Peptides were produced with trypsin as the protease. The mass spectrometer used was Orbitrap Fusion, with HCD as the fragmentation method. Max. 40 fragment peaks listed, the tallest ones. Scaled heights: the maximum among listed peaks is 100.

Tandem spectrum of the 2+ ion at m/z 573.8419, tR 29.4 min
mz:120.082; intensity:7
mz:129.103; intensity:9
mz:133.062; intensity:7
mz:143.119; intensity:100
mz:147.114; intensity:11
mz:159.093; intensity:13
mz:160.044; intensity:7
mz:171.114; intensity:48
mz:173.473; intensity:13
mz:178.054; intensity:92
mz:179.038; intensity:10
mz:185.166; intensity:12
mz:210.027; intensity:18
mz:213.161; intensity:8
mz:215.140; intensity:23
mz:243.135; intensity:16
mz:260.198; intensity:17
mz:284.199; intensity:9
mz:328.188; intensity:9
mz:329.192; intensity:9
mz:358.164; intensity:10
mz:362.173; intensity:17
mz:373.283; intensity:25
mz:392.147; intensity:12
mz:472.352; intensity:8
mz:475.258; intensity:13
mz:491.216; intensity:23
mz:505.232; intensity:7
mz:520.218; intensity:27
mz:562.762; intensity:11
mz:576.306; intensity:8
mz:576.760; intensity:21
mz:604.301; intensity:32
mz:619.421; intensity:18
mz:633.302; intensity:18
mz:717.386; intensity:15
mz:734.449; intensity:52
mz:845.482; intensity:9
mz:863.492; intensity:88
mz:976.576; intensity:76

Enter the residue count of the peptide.
The peptide has 10 residues.

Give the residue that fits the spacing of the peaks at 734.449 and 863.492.
The residue matching the gap of 129.043 is glutamate (E), residue mass 129.043.

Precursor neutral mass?
In daltons, 1145.669, from (m/z − 1.00728) × 2.

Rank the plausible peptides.
AVIEDFVILK
Reliability: confident

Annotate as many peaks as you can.
| m/z | ion |
|---|---|
| 147.114 | y1 |
| 260.198 | y2 |
| 373.283 | y3 |
| 472.352 | y4 |
| 619.421 | y5 |
| 734.449 | y6 |
| 863.492 | y7 |
| 976.576 | y8 |
| 171.114 | b2 |
| 284.199 | b3 |
| 129.103 | y1-H2O |
| 845.482 | y7-H2O |
| 143.119 | a2 |
| 185.166 | int. VI-CO |
| 213.161 | int. VI |
| 215.140 | int. IE-CO |
| 243.135 | int. IE |
| 358.164 | int. IED |
| 362.173 | int. DFV |
| 392.147 | int. EDF |
| 475.258 | int. DFVI |
| 491.216 | int. EDFV |
| 505.232 | int. IEDF |
| 120.082 | F immonium |

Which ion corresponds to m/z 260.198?
The ion observed at m/z 260.198 is y2. It represents the last 2 residues (LK), charge 1+.